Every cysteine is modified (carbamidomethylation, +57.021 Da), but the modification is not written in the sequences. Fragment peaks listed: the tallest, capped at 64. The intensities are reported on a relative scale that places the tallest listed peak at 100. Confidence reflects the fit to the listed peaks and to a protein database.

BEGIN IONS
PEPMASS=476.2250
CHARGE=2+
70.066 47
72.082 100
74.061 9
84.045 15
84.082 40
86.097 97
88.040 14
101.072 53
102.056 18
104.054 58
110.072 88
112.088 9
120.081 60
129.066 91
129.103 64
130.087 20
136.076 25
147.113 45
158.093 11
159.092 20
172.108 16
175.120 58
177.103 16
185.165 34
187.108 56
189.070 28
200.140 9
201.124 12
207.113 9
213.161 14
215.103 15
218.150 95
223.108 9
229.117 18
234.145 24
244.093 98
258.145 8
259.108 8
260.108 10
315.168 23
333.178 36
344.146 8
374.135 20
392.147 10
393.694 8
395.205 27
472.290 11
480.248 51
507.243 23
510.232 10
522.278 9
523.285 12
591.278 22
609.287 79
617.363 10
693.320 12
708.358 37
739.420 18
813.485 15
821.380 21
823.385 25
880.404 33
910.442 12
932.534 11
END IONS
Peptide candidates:
1) AGDVEFDAK: 0.99
Elemental formula: C41H62N10O16 | Species: Streptomyces rimosus | Precursor neutral mass: 950.435 Da | Stretches of unproven order: none
Fragment ions: imm(V) = 72.082, imm(E-H2O) = 84.045, imm(K-NH3) = 84.082, imm(D) = 88.040, a2 = 101.072, imm(E) = 102.056, imm(F) = 120.081, b2 = 129.066, y1-H2O = 129.103, y1-NH3 = 130.087, y1 = 147.113, internal DV-CO = 187.108, y2-H2O = 200.140, y2-NH3 = 201.124, internal DV = 215.103, y2 = 218.150, internal VE = 229.117, b3 = 244.093, y3-H2O = 315.168, y3 = 333.178, internal DVE = 344.146, internal EFD-H2O = 374.135, internal EFD = 392.147, y4 = 480.248, y5-H2O = 591.278, y5 = 609.287, y6 = 708.358, y7 = 823.385, y8 = 880.404

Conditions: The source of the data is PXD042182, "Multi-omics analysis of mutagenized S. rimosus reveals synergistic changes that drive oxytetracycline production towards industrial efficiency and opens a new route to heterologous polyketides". The sample under study is from Streptomyces rimosus subsp. rimosus. Experimental condition: material: cells. Proteins were digested with trypsin. The instrument in this experiment was Q Exactive HF. The peak lists were processed by MaxQuant, which moves fragments of known charge to their 1+ m/z.